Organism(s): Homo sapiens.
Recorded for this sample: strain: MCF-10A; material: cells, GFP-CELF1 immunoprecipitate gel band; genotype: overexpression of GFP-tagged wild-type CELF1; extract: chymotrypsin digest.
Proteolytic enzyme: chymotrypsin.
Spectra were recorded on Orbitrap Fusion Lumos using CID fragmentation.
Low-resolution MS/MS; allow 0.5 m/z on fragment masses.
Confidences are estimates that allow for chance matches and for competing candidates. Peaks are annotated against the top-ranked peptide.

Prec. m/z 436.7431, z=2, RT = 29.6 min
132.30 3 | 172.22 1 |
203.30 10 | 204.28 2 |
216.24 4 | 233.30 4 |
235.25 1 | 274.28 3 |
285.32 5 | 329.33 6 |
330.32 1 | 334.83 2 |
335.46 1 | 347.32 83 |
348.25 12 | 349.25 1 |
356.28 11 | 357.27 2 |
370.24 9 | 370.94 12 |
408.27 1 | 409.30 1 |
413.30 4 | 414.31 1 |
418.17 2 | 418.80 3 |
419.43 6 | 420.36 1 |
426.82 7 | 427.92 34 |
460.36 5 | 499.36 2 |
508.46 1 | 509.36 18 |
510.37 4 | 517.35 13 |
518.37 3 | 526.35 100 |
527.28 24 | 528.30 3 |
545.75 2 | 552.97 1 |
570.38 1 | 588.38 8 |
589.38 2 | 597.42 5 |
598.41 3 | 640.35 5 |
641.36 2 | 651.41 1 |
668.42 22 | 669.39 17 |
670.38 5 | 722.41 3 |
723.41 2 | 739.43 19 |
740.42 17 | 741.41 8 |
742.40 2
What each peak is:
233.30  y2
347.32  y3
460.36  y4
517.35  y5
588.38  y6
285.32  b3
356.28  b4
413.30  b5
526.35  b6
640.35  b7
741.41  b8
329.33  y3-18
509.36  b6-17
427.92  precursor-18^2+
357.27  b4 13C
414.31  b5 13C
510.37  b6-17 13C
518.37  y5 13C
527.28  b6 13C
589.38  y6 13C
641.36  b7 13C
742.40  b8 13C
Putative peptide: GNLAGLNTL (firm)
Formula: C37H65N11O13
Cleavages seen: 6 of 8
Protein match: CUGBP Elav-like family member 1 (CELF1, Q92879)
Taxon: Homo sapiens
Order not fixed by the main ion series: G1-L3